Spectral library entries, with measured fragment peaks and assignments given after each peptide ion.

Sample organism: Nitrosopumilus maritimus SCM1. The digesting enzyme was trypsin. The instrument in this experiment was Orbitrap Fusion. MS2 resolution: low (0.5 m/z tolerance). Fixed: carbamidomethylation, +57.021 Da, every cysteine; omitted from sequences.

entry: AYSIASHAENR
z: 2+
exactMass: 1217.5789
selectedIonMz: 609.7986
moz: [129.16, 136.06, 147.13, 169.13, 171.12, 175.07, 187.14, 197.14, 199.12, 207.11, 234.23, 235.10, 284.16, 289.21, 304.14, 322.19, 392.72, 393.12, 401.14, 402.21, 417.22, 447.30, 449.26, 489.27, 492.82, 493.35, 494.28, 500.29, 501.79, 502.40, 508.29, 510.17, 517.26, 551.28, 551.79, 560.27, 560.78, 571.02, 576.33, 596.28, 600.32, 600.79, 601.37, 626.32, 701.33, 702.37, 713.37, 714.39, 719.38, 784.41, 785.45, 834.41, 905.50, 921.50, 922.46, 984.51, 985.52, 1019.44, 1020.51, 1022.52, 1023.51, 1033.52, 1119.64, 1120.53]
int: [239, 152, 321, 228, 480, 132, 151, 180, 254, 193, 124, 193, 151, 137, 274, 307, 143, 140, 162, 158, 140, 131, 125, 164, 308, 158, 136, 204, 233, 155, 144, 130, 128, 180, 156, 999, 751, 121, 168, 329, 160, 166, 196, 178, 268, 161, 330, 154, 149, 545, 236, 160, 145, 468, 199, 315, 171, 194, 156, 428, 257, 384, 243, 410]
label: [null, "immonium Y", null, null, null, "y1", null, null, null, "a2", null, "b2", null, "y2", "b3-H2O", "b3", "y7(2+)", null, "y3-NH3 or b8(2+)", null, "b4-H2O", null, "y8(2+)", "y4", "y9(2+)", null, null, null, null, null, null, null, null, null, null, null, null, null, null, null, null, "p-H2O(2+)", null, "y5", null, null, "y6", "y6+i", null, "y7", "y7+i", null, null, null, null, "y9", "y9+i", null, null, null, null, null, null, null]
Reliability: very high, 99%